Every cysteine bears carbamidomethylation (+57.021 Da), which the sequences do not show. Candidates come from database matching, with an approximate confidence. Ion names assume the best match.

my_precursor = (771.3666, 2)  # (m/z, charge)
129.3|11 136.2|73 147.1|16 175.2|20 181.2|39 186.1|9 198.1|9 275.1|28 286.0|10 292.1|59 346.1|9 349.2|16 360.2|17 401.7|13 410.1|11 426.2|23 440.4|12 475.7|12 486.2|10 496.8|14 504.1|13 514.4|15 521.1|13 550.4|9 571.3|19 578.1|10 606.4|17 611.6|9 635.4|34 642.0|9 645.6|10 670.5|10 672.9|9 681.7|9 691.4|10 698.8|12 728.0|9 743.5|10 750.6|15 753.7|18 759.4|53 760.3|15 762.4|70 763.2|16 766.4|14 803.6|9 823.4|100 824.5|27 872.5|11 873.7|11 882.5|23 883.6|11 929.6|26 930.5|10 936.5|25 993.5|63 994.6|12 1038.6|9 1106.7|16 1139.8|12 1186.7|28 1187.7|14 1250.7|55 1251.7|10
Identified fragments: y1 +R 175.2, y5 635.4, y6 +M 766.4, y7 +G 823.4, y8 +I 936.5, y9 +G 993.5, y10 +L 1106.7, y12 +GS 1250.7, b2 +YQ 292.1, b3 +G 349.2, b6 +SLG 606.4, b2-NH3 275.1, b8-NH3 759.4, precursor-H2O²⁺ 762.4, b8-NH3 M+1 760.3, y7 M+1 824.5, y9 M+1 994.6, y12 M+1 1251.7
Proposed peptides:
  YQGSLGIGMGQM[+15.9949]QR, probability 98%
Modified residues: oxidation on M12 | Elemental formula: C63H104N20O21S2 | Calculated monoisotopic mass: 1540.7126 Da | Error: +3.9 ppm | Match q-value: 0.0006

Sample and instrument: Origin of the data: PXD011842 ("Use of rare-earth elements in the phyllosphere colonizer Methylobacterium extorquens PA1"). Taxon: Methylorubrum extorquens PA1. The peptides come from proteins digested with trypsin. MS instrument: Orbitrap Fusion | fragmentation: HCD. Fragment tolerance: 0.5 m/z.